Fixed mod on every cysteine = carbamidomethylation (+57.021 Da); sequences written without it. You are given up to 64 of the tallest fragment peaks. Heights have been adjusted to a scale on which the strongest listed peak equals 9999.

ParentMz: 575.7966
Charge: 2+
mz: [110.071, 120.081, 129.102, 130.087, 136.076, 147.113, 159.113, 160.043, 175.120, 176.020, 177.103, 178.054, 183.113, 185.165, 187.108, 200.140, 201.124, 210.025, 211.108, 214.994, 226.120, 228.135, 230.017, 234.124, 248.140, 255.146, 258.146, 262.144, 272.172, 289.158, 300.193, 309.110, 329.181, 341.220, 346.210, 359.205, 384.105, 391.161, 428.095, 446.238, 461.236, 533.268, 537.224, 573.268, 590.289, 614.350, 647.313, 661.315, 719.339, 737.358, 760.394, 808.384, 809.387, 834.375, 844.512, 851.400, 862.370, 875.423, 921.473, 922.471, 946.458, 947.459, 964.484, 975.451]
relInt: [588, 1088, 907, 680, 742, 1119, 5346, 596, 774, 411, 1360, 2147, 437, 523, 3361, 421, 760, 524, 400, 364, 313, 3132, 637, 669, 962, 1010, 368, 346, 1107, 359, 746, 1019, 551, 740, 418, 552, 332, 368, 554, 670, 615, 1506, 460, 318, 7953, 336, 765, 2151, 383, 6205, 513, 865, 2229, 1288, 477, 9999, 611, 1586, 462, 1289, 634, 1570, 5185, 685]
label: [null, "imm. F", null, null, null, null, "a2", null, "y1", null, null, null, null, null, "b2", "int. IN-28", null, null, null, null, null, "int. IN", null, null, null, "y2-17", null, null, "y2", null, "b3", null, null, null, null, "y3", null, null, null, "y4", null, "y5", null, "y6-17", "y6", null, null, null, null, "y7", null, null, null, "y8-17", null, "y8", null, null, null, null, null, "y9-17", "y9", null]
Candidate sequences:
1) SVINFGSSSPR, 99%
Molecular formula: C49H79N15O17
Calculated monoisotopic mass: 1149.5778 Da
Share of listed intensity explained: 61%
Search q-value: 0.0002

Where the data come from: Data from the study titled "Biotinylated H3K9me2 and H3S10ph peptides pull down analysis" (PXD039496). The origin of the sample is Mus musculus. Conditions of this sample: strain: EGFP-SSC cell line; material: spermatogonial stem cell lysate; treatment: H3S10ph peptide bait; time: 48 h differentiation co-culture; extract: biotin-streptavidin peptide pull-down, on-bead digest. Proteins were cut into peptides with trypsin. Instrument | Orbitrap Fusion Lumos. Charge deconvolution was applied to those fragments whose charge was readable.